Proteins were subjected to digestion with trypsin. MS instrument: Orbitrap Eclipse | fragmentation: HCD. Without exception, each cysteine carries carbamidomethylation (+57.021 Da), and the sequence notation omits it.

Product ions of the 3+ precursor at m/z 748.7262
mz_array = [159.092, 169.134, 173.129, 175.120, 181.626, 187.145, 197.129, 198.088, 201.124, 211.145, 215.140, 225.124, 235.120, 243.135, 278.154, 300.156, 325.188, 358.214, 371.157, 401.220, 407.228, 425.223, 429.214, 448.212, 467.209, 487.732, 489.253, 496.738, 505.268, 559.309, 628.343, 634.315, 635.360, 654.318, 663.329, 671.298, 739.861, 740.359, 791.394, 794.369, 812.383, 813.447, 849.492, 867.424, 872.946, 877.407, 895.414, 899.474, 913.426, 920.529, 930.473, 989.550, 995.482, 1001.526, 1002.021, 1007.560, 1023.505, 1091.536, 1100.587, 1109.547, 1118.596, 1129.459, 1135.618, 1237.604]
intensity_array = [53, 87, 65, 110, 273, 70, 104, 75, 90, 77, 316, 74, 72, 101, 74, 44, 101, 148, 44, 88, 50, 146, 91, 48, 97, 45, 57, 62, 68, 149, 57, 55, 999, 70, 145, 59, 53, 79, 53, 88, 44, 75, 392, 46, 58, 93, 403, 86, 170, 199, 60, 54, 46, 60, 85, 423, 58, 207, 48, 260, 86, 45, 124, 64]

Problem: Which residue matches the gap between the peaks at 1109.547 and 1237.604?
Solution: The residue matching the gap of 128.057 is glutamine (Q), residue mass 128.059.

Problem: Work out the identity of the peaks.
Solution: 278.154: y2 | 425.223: y3 | 635.360: y5 | 849.492: y7 | 920.529: y8 | 1007.560: y9 | 1135.618: y10 | 899.474: y16++ | 1001.526: y18++ | 243.135: b2 | 300.156: b3 | 812.383: b7 | 913.426: b8 | 1109.547: b10 | 1237.604: b11 | 989.550: y9-H2O | 1118.596: y10-NH3 | 559.309: y10-H2O++ | 225.124: b2-H2O | 429.214: b4-H2O | 663.329: b6-H2O | 794.369: b7-H2O | 895.414: b8-H2O | 448.212: b8-H2O++ | 496.738: b9-H2O++ | 1091.536: b10-H2O | 739.861: b14-H2O++ | 740.359: b14-NH3++ | 215.140: a2 | 169.134: internal PV-CO | 197.129: internal PV | 211.145: internal IP | 235.120: internal PH | 325.188: internal PVQ | 358.214: internal PLF | 467.209: internal PHMT | 489.253: internal PLFM | 1002.021: y18++ M+1

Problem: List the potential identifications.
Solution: ELGFPHMTPVQSATIPLFMK
Probability: 99%

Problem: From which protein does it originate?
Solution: ATP-dependent RNA helicase (Ddx55, G3HX41), residues 26 to 45.